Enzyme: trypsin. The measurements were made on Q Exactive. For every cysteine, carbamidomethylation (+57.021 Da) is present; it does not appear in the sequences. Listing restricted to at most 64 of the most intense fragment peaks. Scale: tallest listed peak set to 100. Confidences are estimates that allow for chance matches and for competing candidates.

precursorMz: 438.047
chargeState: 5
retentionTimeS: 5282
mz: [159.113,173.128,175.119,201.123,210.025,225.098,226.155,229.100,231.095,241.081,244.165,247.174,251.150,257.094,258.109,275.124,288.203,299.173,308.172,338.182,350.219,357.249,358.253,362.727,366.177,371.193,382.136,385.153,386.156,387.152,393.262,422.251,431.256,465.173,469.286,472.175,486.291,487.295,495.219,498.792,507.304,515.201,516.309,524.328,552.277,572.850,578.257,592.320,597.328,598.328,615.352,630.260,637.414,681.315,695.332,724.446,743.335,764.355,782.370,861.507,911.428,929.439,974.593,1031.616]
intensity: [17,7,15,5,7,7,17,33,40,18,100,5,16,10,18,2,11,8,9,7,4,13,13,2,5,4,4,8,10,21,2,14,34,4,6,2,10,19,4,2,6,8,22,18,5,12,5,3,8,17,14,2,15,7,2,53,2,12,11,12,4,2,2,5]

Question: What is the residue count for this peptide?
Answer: Its length is 19 residues.

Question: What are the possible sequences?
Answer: LSVLHDETFLGLHSLHVLR
How sure: firm
Close rivals: n/a

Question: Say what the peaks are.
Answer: a2 (173.128), y1 (175.119), b2 (201.123), y2 (288.203), GLH internal (308.172), LHS internal (338.182), VLH internal (350.219), y6++ (362.727), LHD internal (366.177), HDE internal (382.136), y7-H2O++ (422.251), y7++ (431.256), LHDE internal (495.219), y4-NH3 (507.304), y9++ (516.309), y4 (524.328), y10++ (572.850), y5 (637.414), y6 (724.446), y7 (861.507), y8 (974.593), y9 (1031.616)

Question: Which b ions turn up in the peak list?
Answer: b2.

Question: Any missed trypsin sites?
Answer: There are none.

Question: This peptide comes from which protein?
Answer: Insulin-like growth factor-binding protein complex acid labile subunit (LOC106607361, A0A1S3S5X3), residues 272 to 290.